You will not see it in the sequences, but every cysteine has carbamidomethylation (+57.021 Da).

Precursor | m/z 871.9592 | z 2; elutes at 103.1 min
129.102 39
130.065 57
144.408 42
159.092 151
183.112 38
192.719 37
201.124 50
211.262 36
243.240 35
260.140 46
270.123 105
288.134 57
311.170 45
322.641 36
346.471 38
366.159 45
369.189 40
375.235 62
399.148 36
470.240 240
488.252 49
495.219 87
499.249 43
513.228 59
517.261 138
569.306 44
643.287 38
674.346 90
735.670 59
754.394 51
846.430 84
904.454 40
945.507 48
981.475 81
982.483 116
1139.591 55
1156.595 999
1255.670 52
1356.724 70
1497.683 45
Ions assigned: y3 +ISR at 375.235, y6 +PSD at 674.346, y8 +AT at 846.430, y9 +V at 945.507, y11 +PN at 1156.595, y12 +V at 1255.670, y13 +T at 1356.724, b2 +VT at 201.124, b4 +WT at 488.252, b2-H2O at 183.112, b3-H2O at 369.189, b4-H2O at 470.240, b5-H2O at 569.306, internal TW-CO at 260.140, internal TW-H2O at 270.123, internal TW at 288.134, internal VPN at 311.170, immonium W at 159.092
Top candidate: VTWTVPNVATPSDISR
Estimated confidence: near certain
PTMs: none; Molecular formula: C77H123N21O25; Intensity explained: 65%; Protein: Fibronectin (FN1, A0A671XN03); Species: Sparus aurata; Neutral mass: 1741.904 Da; Stretches of unproven order: V1-T2, P6-N7, A9-T10, P11-D13, I14-R16

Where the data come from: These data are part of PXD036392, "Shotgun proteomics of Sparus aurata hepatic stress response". Organism of origin: Sparus aurata. The protease used was trypsin. For these measurements the instrument was Q Exactive.